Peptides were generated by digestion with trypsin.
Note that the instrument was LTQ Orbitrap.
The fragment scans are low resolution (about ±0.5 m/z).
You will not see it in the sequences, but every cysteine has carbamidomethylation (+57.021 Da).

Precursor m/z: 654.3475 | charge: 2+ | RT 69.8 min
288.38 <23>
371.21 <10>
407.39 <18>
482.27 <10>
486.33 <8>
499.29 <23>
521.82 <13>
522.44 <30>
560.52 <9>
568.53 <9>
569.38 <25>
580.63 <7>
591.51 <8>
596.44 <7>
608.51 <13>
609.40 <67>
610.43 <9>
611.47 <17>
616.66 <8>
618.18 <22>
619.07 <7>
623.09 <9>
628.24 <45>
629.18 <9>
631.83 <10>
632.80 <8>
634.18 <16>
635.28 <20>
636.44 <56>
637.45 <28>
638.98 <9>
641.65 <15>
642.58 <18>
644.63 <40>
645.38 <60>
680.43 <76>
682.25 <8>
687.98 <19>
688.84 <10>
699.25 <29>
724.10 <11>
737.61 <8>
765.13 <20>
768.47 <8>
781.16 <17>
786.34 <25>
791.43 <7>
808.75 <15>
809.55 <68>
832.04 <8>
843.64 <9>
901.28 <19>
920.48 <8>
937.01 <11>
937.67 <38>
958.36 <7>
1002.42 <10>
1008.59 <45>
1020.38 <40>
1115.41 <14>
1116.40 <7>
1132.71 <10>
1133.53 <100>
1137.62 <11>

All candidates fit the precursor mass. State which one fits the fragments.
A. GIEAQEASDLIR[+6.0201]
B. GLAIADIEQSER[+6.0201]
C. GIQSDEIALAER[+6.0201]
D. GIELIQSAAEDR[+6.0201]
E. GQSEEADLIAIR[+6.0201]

Answer: A
Series b and y, matched ions: 15 for A, 2 for B, 2 for C, 3 for D and 1 for E.

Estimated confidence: 99%
Interpreted peaks:
407.39  y3
522.44  y4
609.40  y5
680.43  y6
809.55  y7
937.67  y8
1008.59  y9
1137.62  y10
569.38  y10(2+)
371.21  b4
499.29  b5
628.24  b6
699.25  b7
786.34  b8
901.28  b9
791.43  y7-18
920.48  y8-17
482.27  b5-17
682.25  b7-17
768.47  b8-18
645.38  precursor-18(2+)
610.43  y5 13C
629.18  b6 13C